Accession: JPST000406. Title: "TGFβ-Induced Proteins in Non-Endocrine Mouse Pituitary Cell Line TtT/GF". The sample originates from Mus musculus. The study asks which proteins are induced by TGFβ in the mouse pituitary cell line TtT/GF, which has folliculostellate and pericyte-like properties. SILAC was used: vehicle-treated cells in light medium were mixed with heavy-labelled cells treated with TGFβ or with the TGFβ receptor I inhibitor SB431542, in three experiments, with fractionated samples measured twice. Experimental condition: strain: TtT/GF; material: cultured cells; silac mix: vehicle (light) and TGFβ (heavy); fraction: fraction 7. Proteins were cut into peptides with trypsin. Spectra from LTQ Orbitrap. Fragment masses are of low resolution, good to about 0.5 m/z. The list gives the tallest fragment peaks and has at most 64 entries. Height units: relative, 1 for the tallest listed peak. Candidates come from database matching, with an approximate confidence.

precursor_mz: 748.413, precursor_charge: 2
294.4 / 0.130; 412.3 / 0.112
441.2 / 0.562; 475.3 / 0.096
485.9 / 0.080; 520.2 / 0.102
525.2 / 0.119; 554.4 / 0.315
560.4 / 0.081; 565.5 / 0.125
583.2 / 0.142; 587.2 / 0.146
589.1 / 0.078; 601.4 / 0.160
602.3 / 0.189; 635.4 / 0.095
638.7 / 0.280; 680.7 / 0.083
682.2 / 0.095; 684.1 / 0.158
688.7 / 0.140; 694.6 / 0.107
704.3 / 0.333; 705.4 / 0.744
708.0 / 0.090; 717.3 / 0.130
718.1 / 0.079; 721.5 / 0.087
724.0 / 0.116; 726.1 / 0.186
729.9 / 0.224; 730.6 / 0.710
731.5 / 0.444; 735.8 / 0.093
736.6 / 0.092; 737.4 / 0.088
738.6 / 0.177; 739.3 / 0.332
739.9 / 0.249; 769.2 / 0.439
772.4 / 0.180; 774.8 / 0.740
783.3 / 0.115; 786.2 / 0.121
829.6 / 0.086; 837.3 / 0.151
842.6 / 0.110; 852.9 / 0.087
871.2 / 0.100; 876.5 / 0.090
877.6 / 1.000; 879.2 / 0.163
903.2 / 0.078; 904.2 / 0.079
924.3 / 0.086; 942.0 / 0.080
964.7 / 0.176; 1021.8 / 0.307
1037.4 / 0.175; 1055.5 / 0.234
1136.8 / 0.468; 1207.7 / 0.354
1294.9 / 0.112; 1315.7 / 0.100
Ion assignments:
* 294.4 = y2 +LR[Label:13C(6)]
* 441.2 = y3 +F
* 554.4 = y4 +L
* 877.6 = y7 +PLL
* 964.7 = y8 +S
* 1021.8 = y9 +G
* 1136.8 = y10 +D
* 1207.7 = y11 +A
* 1294.9 = y12 +S
* 475.3 = b5
* 1055.5 = b11
* 1315.7 = b13 +FL
* 601.4 = b7-H2O
* 1037.4 = b11-H2O
* 739.3 = p-H2O++
Match: NSSADGSPLLLFLR[Label:13C(6)]
Assignment confidence: secure, 99%
Modified residues: a heavy SILAC label on R14
Calculated mass: 1494.8138 Da
Matched intensity: 34%
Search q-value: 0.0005
Organism: Mus musculus
Precursor neutral mass: 1494.811 Da